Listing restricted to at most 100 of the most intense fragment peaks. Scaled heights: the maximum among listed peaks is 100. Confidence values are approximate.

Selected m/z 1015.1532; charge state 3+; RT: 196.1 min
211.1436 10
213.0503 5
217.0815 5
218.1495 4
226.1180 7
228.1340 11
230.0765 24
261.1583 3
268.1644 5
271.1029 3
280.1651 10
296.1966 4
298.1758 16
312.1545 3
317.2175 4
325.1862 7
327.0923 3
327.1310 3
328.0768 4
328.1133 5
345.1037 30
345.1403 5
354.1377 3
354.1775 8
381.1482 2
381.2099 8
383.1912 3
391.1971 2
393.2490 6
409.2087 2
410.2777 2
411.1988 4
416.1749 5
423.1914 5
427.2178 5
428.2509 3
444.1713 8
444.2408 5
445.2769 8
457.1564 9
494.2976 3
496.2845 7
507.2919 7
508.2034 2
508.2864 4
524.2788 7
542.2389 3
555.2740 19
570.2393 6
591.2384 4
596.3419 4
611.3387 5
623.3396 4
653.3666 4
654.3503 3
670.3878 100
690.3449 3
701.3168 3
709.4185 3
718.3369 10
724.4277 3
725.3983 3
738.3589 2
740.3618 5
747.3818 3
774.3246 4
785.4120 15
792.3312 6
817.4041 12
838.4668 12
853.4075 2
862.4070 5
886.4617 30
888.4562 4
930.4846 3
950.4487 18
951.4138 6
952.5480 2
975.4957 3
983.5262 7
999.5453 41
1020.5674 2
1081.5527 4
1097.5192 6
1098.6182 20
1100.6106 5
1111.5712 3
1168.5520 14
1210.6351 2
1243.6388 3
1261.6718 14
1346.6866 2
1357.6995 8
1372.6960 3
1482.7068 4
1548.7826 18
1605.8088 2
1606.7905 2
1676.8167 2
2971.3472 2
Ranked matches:
1) NDDVFIYFTDHGAPGLIAFPDDELYAK, probability 98%
Elemental formula: C142H199N31O44
Calculated mass: 3042.4287 Da
Explained intensity: 27%
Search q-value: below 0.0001
Measured neutral mass: 3042.438 Da
Order not shown by the fragments: N1-D2, I6-A13, P14-I17, P20-D21, A26-K27
Labelled peaks:
- 218.1495: y2
- 381.2099: y3
- 494.2976: y4
- 623.3396: y5
- 738.3589: y6
- 950.4487: y8
- 1097.5192: y9
- 1168.5520: y10
- 1548.7826: y14
- 230.0765: b2
- 345.1037: b3
- 444.1713: b4
- 591.2384: b5
- 213.0503: b2-NH3
- 327.0923: b3-H2O
- 328.0768: b3-NH3
- 416.1749: a4
- 226.1180: GAP internal
- 268.1644: PGL internal
- 328.1133: PDD internal
- 354.1377: TDH internal
- 381.1482: DHGA internal
- 445.2769: LIAF internal
- 457.1564: PDDE internal
- 570.2393: PDDEL internal

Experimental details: Organism(s): Schistosoma mansoni. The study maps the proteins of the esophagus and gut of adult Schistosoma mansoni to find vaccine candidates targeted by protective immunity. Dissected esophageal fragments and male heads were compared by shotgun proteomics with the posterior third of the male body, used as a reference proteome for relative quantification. The sample: material: male head; time: adult, 45 days after mouse infection; sex: male. Proteolysis: trypsin.